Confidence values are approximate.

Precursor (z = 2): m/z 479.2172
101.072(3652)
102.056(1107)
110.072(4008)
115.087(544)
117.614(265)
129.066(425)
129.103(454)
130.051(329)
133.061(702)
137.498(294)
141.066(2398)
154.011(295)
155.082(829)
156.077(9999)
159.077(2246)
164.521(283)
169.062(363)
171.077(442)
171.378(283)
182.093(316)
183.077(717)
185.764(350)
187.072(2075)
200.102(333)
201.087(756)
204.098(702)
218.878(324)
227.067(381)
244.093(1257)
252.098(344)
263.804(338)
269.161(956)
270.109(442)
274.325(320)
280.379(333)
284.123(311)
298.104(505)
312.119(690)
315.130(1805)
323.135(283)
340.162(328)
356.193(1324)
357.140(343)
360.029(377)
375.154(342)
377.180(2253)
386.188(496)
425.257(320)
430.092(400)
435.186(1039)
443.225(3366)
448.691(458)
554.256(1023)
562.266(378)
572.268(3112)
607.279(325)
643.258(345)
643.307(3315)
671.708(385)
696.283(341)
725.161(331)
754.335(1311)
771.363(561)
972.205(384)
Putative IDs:
* ADQAESSLH [99%]
Chemical formula: C38H60N12O17 | Mass error: -0.1 ppm | Intensity explained: 73% | Bond coverage: 7 of 8 | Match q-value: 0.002 | Cleavage: one end was not made by the enzyme | Stretches of unproven order: A1-D2
Marked peaks:
156.077,y1
110.072,imm H
101.072,imm Q
443.225,y4
643.307,y6
572.268,y5
377.180,y7-H2O²⁺
159.077,a2
187.072,b2
315.130,b3
356.193,y3
754.335,y7-NH3
244.093,int. DQ
102.056,imm E
435.186,y8-NH3²⁺
554.256,y5-H2O
269.161,y2
201.087,int. AE
183.077,int. AE-H2O
771.363,y7
298.104,b3-NH3
386.188,y7²⁺
169.062,b2-H2O
375.154,int. AESS
200.102,int. QA

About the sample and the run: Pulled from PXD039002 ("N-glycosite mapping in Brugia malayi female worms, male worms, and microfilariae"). Organism of origin: Brugia malayi. Recorded for this sample: material: whole worms; time: adult male; treatment: PNGase F deglycosylation in 18O water; extract: total tryptic peptides (no enrichment). Digestion of the proteins employed trypsin. The instrument used was Q Exactive.